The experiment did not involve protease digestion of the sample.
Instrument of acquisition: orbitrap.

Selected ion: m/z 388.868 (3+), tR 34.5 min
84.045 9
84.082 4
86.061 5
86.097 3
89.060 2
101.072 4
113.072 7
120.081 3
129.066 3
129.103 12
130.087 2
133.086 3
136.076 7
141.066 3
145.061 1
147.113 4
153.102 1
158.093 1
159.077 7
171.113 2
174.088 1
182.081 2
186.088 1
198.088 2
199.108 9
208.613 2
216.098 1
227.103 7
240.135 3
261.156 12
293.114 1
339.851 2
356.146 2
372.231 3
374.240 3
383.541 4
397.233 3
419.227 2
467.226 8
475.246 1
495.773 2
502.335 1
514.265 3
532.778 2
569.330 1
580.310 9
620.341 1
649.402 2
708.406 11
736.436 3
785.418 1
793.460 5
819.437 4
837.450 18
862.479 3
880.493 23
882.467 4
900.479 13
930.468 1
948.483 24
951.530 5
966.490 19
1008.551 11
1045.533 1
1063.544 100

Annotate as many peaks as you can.
y1 at 182.081, y3 at 467.226, y4 at 580.310, y5 at 708.406, y6 at 837.450, y6²⁺ at 419.227, y7 at 966.490, y8 at 1063.544, b2 at 199.108, y2-H2O at 293.114, y6-H2O at 819.437, y7-H2O at 948.483, y8-H2O at 1045.533, a2 at 171.113, int. PE at 227.103, int. PEE at 356.146, immonium E-H2O at 84.045, immonium K-NH3 at 84.082, immonium L/I at 86.097, immonium Y at 136.076

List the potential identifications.
TPEEKIREY
Reliability: 0.95
Not ruled out: none close

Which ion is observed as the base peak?
At m/z 1063.544 the ion is y8, which denotes the last 8 residues (PEEKIREY), charge 1+.

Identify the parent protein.
Heterogeneous nuclear ribonucleoprotein D0 (HNRNPD, Q14103), residues 193 to 201.

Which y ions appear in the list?
y1, y3, y4, y5, y6, y7 and y8.